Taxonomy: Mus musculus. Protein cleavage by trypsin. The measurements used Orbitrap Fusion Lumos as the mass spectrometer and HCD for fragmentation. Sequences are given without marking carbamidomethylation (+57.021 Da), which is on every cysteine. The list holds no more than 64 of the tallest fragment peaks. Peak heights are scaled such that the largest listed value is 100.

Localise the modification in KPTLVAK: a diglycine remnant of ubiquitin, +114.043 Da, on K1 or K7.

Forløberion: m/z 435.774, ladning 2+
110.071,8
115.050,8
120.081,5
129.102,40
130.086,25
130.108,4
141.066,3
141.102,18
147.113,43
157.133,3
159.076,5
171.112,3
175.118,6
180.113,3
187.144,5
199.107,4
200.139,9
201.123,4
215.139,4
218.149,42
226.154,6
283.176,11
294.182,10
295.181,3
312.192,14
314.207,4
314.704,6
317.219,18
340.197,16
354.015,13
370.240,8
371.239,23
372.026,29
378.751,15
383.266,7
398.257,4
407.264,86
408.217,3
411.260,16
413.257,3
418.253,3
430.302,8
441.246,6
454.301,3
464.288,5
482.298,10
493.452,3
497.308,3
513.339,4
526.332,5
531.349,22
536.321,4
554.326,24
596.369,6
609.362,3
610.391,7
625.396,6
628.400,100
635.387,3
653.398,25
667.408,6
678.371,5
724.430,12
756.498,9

Looking at y1 at 147.113, y2 at 218.149 and y6 at 628.400, the match is with K1, not with K7. K1 carries the modification: K(gg)PTLVAK.

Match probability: 99%
Fragment annotation:
129.10  y1-18
130.09  y1-17
147.11  y1
171.11  VA internal
187.14  TL-28 internal
199.11  PT internal
200.14  y2-18
201.12  y2-17
215.14  TL internal
218.15  y2
294.18  PTL-18 internal
312.19  PTL internal
314.21  TLV internal
314.70  y6^2
317.22  y3
340.20  b2
411.26  PTLV internal
430.30  y4
441.25  b3
482.30  PTLVA internal
513.34  y5-18
526.33  a4
531.35  y5
536.32  b4-18
554.33  b4
610.39  y6-18
628.40  y6
635.39  b5-18
653.40  b5
724.43  b6